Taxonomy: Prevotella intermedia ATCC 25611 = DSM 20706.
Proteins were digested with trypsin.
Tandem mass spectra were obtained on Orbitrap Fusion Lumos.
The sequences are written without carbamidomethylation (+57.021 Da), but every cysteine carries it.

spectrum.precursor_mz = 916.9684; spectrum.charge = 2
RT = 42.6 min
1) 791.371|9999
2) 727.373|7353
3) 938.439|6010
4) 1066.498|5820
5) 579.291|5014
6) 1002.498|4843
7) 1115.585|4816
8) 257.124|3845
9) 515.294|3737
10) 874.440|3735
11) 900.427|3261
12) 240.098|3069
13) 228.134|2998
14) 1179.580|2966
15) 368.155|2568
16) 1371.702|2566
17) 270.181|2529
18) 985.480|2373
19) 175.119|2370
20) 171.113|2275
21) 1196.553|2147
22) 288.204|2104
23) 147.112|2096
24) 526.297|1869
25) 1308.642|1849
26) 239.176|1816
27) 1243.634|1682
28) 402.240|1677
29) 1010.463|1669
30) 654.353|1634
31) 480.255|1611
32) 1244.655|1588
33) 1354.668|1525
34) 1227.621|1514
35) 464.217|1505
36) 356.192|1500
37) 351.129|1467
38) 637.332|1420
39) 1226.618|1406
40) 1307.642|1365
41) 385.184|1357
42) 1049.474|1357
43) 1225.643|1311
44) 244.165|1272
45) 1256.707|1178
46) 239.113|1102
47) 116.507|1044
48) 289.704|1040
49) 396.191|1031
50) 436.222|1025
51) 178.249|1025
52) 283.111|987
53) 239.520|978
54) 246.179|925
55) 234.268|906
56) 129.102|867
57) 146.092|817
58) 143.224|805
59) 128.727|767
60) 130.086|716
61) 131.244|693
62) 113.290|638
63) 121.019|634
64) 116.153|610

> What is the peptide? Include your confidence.
- GLVQQQIQFPDGSM[Oxidation]IR (99%)

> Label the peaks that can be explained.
[(175.119, "y1"), (288.204, "y2"), (579.291, "y5"), (791.371, "y7"), (938.439, "y8"), (1066.498, "y9"), (1179.580, "y10"), (1307.642, "y11"), (171.113, "b2"), (270.181, "b3"), (526.297, "b5"), (654.353, "b6"), (515.294, "y5-CH4SO"), (727.373, "y7-CH4SO"), (874.440, "y8-CH4SO"), (1002.498, "y9-CH4SO"), (1049.474, "y9-NH3"), (1115.585, "y10-CH4SO"), (1243.634, "y11-CH4SO"), (1371.702, "y12-CH4SO"), (637.332, "b6-NH3"), (356.192, "internal VQQ"), (385.184, "internal QQQ"), (1308.642, "y11 isotope")]

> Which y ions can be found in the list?
y1, y2, y5, y7, y8, y9, y10 and y11.

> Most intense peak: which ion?
Peak m/z 791.371 -> y7: the last 7 residues (PDGSMIR), charge 1+.

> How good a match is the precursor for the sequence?
The calculated m/z is 916.9698, so the error is -1.5 ppm.

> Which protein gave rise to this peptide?
Peptidase S41 (CUC04_01485, A0A2G9IEL8), residues 327 to 342; number of other genes with the same peptide: 12.